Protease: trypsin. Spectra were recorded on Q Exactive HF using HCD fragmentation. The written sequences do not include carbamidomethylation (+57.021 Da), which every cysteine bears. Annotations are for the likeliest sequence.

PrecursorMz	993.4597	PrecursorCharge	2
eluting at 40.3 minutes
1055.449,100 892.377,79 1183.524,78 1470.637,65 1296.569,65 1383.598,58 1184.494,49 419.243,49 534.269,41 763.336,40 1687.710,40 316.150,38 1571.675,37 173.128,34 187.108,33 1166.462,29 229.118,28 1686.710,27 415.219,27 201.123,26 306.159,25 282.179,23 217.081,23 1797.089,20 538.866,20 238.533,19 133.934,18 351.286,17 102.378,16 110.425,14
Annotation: 306.159 [y2+ +MR]; 419.243 [y3+ +I]; 534.269 [y4+ +D]; 763.336 [y6+ +ND]; 892.377 [y7+ +E]; 1055.449 [y8+ +Y]; 1183.524 [y9+ +Q]; 1296.569 [y10+ +L]; 1383.598 [y11+ +S]; 1470.637 [y12+ +S]; 1571.675 [y13+ +T]; 1686.710 [y14+ +D]; 187.108 [b2+ +VS]; 415.219 [b4+ +ID]; 1166.462 [y9-NH3+]; 282.179 [b3-H2O+]; 173.128 [int. SI-CO]; 201.123 [int. SI]; 217.081 [int. DT]; 229.118 [int. ID]; 316.150 [int. SID]; 1687.710 [y14+ M+1]
Possible sequences: {"VSIDTSSLQYENDDIMR": "99%"}
PTMs: none
Molecular formula: C82H132N22O33S
Backbone bonds with an ion: 13 of 16
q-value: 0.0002
Measured neutral mass: 1984.905 Da